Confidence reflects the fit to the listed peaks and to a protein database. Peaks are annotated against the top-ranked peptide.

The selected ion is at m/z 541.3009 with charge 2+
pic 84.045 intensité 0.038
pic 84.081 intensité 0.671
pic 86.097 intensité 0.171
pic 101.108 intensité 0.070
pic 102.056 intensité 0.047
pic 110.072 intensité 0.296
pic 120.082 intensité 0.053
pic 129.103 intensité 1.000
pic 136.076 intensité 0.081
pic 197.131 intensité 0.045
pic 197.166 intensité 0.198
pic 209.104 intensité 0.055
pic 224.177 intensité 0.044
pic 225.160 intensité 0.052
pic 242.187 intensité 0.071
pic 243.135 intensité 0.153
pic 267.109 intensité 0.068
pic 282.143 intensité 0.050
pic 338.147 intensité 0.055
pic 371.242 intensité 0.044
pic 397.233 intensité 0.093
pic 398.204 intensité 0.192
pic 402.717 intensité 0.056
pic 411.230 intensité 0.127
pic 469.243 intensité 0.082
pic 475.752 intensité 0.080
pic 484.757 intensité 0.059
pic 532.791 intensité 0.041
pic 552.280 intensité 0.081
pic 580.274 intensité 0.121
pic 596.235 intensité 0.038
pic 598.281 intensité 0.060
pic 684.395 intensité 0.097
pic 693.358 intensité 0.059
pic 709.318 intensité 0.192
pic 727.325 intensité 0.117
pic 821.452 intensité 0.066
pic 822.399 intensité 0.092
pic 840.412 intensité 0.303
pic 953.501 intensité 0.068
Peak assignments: y3+ +HEL = 398.204; y4+ +A = 469.243; y5+ +E = 598.281; y6+ +E = 727.325; y7+ +L = 840.412; y8+ +I = 953.501; b2+ +KI = 242.187; b6+ = 684.395; b7+ +H = 821.452; b7++ = 411.230; b8++ +E = 475.752; y2-H2O+ = 243.135; y5-H2O+ = 580.274; y6-H2O+ = 709.318; y7-H2O+ = 822.399; b2-H2O+ = 224.177; b2-NH3+ = 225.160; b7-NH3++ = 402.717; a1+ = 101.108; precursor-NH3++ = 532.791; internal AH = 209.104; internal HE = 267.109; internal EAH = 338.147; immonium E-H2O = 84.045; immonium K-NH3 = 84.081; immonium L/I = 86.097; immonium E = 102.056; immonium H = 110.072
Call: KILEEAHEL
Probability: 99%
Modified residues: none | Precursor error: +5.3 ppm | Explained intensity: 66% | From protein: Son of sevenless homolog 1 (SOS1, Q07889) | Position in protein: 899-907 | Measured neutral mass: 1080.587 Da | Stretches of unproven order: none

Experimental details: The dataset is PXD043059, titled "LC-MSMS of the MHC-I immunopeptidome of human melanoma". The sample was sourced from Homo sapiens. Conditions of this sample: extract: MHC class I immunoprecipitated peptides. These are peptides measured without any protease digest. MS used: orbitrap.